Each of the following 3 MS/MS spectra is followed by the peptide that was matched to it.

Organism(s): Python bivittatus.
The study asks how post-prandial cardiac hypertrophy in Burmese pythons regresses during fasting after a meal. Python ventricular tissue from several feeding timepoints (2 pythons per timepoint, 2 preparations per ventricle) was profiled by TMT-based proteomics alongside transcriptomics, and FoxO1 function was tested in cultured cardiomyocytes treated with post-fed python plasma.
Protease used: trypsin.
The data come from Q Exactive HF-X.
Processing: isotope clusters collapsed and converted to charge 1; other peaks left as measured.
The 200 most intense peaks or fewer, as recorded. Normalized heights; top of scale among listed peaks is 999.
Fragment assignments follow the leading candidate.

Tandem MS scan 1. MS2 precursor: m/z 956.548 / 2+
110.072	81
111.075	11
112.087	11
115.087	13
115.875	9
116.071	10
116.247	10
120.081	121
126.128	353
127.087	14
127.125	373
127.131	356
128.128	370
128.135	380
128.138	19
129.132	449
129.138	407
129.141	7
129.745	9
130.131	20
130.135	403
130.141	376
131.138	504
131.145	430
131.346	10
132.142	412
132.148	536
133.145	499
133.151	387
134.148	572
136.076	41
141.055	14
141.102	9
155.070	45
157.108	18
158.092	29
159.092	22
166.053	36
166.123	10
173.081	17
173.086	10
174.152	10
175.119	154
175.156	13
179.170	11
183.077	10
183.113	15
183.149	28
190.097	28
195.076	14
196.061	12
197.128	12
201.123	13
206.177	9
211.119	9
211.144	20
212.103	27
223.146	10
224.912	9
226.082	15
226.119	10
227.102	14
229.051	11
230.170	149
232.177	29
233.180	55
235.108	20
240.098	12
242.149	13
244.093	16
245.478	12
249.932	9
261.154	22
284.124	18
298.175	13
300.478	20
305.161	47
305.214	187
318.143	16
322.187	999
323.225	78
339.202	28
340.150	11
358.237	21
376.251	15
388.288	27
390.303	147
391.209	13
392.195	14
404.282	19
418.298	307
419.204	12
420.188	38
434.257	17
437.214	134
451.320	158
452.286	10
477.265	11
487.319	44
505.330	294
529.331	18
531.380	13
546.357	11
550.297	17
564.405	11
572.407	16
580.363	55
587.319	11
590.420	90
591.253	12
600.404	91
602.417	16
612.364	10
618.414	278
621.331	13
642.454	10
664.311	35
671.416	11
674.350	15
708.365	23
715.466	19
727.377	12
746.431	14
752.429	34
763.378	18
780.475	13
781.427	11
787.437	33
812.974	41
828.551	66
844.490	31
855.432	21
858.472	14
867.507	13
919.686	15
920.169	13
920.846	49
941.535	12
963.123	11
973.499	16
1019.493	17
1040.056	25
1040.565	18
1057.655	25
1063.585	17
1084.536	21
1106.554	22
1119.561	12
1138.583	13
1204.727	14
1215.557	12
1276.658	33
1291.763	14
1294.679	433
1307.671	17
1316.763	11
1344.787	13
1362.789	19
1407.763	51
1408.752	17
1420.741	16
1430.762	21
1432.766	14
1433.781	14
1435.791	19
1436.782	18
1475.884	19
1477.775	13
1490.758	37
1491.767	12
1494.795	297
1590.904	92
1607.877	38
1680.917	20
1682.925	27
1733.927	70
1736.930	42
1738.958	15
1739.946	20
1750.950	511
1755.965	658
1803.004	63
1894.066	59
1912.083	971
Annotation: 175.119 y(1) +R, 322.187 y(2) +F, 437.214 y(3) +N[Deamidated], 550.297 y(4) +I, 621.331 y(5) +A, 708.365 y(6) +S, 855.432 y(7) +F, 1084.536 y(9) +QT, 1294.679 y(11) +PI, 1407.763 y(12) +L, 1494.795 y(13) +S, 418.298 b(1) +[TMTpro]-I, 505.330 b(2) +S, 618.414 b(3) +L, 715.466 b(4) +P, 828.551 b(5) +I, 1057.655 b(7) +QT, 1204.727 b(8) +F, 1291.763 b(9) +S, 1362.789 b(10) +A, 1475.884 b(11) +I, 1590.904 b(12) +N[Deamidated], 157.108 y(1)-H2O, 158.092 y(1)-NH3, 305.161 y(2)-NH3, 419.204 y(3)-H2O, 420.188 y(3)-NH3, 1276.658 y(11)-H2O, 1477.775 y(13)-NH3, 487.319 b(2)-H2O, 600.404 b(3)-H2O, 1344.787 b(10)-H2O, 390.303 a(1), 590.420 a(3), 1912.083 parent, 183.113 int SL-H2O, 183.149 int LP-CO, 201.123 int SL, 211.144 int LP, 235.108 int FS, 242.149 int IQ, 298.175 int SLP, 339.202 int PIQ, 452.286 int LPIQ, 587.319 int PIQTF, 674.350 int PIQTFS, 112.087 Imm-R-NH3, 120.081 Imm-F, 305.214 tag ion, 126.128 tag reporter, 127.125 tag reporter, 127.131 tag reporter, 128.128 tag reporter, 128.135 tag reporter, 128.138 tag reporter, 129.132 tag reporter, 129.138 tag reporter, 129.141 tag reporter, 130.131 tag reporter, 130.135 tag reporter, 130.141 tag reporter, 131.138 tag reporter, 131.145 tag reporter, 132.142 tag reporter, 132.148 tag reporter, 133.145 tag reporter, 133.151 tag reporter, 134.148 tag reporter
Leading candidate: [TMTpro]-ISLPIQTFSAIN[Deamidated]FR, probability 0.99
Calculated mass: 1911.0790 Da
Cleavages seen: 12 of 13

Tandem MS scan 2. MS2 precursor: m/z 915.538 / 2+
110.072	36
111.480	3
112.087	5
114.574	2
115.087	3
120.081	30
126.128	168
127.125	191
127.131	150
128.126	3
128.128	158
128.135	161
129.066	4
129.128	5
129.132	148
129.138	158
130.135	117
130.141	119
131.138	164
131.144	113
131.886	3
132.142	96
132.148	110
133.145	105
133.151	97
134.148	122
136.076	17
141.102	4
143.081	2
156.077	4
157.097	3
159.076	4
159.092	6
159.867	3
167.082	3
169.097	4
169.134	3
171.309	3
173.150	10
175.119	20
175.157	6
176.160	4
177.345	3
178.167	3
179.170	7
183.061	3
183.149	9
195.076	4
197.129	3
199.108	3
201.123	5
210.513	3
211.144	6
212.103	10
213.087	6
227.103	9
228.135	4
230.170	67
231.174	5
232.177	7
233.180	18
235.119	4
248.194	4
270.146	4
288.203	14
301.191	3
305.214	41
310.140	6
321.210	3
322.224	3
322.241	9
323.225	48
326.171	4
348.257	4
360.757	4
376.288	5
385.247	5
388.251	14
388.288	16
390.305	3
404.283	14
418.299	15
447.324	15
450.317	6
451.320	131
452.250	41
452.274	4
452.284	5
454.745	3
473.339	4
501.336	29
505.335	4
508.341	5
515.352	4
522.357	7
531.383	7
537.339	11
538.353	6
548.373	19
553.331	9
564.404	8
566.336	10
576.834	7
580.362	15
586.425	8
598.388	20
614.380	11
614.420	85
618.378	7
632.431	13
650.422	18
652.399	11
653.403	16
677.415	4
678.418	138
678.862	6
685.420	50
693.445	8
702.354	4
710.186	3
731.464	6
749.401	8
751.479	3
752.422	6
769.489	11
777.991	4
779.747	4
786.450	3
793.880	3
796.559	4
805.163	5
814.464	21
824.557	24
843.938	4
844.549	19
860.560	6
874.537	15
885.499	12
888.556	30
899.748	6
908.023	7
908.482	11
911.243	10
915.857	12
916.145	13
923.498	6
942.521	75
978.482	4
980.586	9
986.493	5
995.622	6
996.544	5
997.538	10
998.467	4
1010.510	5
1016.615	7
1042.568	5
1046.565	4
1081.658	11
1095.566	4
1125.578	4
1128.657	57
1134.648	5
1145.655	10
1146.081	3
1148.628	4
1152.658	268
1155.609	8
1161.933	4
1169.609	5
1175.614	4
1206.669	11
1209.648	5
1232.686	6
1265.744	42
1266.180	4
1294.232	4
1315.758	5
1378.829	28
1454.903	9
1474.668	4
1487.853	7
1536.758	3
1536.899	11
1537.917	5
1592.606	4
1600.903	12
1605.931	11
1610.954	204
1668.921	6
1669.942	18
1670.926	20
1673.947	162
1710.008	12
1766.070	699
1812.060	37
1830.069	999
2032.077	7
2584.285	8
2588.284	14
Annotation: 451.320 y(1) +K[TMTpro], 598.388 y(2) +F, 685.420 y(3) +S, 814.464 y(4) +E, 885.499 y(5) +A, 942.521 y(6) +G, 1152.658 y(8) +PI, 576.834 y(8)++, 1265.744 y(9) +L, 1378.829 y(10) +I, 452.250 b(1) +[TMTpro]-M[Oxidation], 678.418 b(3) +IL, 888.556 b(5) +PI, 1016.615 b(7) +GA, 1145.655 b(8) +E, 1232.686 b(9) +S, 1134.648 y(8)-H2O, 501.336 b(2)-CH4SO, 614.420 b(3)-CH4SO, 824.557 b(5)-CH4SO, 1081.658 b(8)-CH4SO, 1315.758 b(10)-CH4SO, 537.339 a(2), 650.422 a(3), 860.560 a(5), 1830.069 parent, 120.081 Imm-F, 305.214 tag ion, 126.128 tag reporter, 127.125 tag reporter, 127.131 tag reporter, 128.126 tag reporter, 128.128 tag reporter, 128.135 tag reporter, 129.128 tag reporter, 129.132 tag reporter, 129.138 tag reporter, 130.135 tag reporter, 130.141 tag reporter, 131.138 tag reporter, 131.144 tag reporter, 132.142 tag reporter, 132.148 tag reporter, 133.145 tag reporter, 133.151 tag reporter, 134.148 tag reporter
Leading candidate: [TMTpro]-M[Oxidation]ILPIGAESFK[TMTpro], probability 0.99
Calculated mass: 1829.0618 Da
Cleavages seen: 9 of 10

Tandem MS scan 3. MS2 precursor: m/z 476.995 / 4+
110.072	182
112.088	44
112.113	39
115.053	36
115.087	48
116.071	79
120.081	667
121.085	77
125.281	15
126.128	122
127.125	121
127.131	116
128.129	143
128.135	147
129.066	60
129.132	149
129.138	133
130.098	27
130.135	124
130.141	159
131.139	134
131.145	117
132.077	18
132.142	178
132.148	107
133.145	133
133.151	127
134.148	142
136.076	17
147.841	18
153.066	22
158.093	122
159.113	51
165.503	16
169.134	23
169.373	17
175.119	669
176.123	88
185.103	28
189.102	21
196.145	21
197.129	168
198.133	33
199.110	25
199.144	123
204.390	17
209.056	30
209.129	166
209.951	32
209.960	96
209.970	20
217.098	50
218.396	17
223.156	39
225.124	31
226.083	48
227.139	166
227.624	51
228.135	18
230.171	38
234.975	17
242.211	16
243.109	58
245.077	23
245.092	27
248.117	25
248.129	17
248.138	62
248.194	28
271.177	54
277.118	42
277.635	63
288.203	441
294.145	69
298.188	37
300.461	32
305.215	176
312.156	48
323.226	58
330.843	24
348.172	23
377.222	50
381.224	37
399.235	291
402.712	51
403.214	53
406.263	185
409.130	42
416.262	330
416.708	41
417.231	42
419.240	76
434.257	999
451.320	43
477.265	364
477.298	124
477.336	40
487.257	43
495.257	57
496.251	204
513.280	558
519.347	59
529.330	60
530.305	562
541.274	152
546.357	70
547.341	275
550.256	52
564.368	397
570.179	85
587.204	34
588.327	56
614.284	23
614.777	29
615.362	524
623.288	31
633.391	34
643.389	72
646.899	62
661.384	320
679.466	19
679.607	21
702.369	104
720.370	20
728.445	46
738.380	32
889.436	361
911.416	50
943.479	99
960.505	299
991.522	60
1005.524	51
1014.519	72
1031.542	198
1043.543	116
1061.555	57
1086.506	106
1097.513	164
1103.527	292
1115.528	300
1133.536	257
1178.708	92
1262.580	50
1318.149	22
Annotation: 175.119 y(1) +R, 288.203 y(2) +I, 416.262 y(3) +Q, 530.305 y(4) +N, 643.389 y(5) +I, 911.416 y(7) +D[Cation:Al]E, 1097.513 y(9) +SV, 434.257 b(1) +[TMTpro]-E, 547.341 b(2) +L, 661.384 b(3) +N, 1133.536 b(7), 1262.580 b(8) +E, 158.093 y(1)-NH3, 271.177 y(2)-NH3, 399.235 y(3)-NH3, 513.280 y(4)-NH3, 614.284 y(10)-NH3++, 529.330 b(2)-H2O, 1115.528 b(7)-H2O, 406.263 a(1), 519.347 a(2), 633.391 a(3), 228.135 int LN, 243.109 int NQ, 112.088 Imm-R-NH3, 120.081 Imm-F, 305.215 tag ion, 126.128 tag reporter, 127.125 tag reporter, 127.131 tag reporter, 128.129 tag reporter, 128.135 tag reporter, 129.132 tag reporter, 129.138 tag reporter, 130.135 tag reporter, 130.141 tag reporter, 131.139 tag reporter, 131.145 tag reporter, 132.142 tag reporter, 132.148 tag reporter, 133.145 tag reporter, 133.151 tag reporter, 134.148 tag reporter, 121.085 Imm-F iso1, 176.123 y(1) iso1
Leading candidate: [TMTpro]-ELNFSVDEINQIR + an aluminium ion in place of three protons (+23.958 Da) (site open), probability 0.90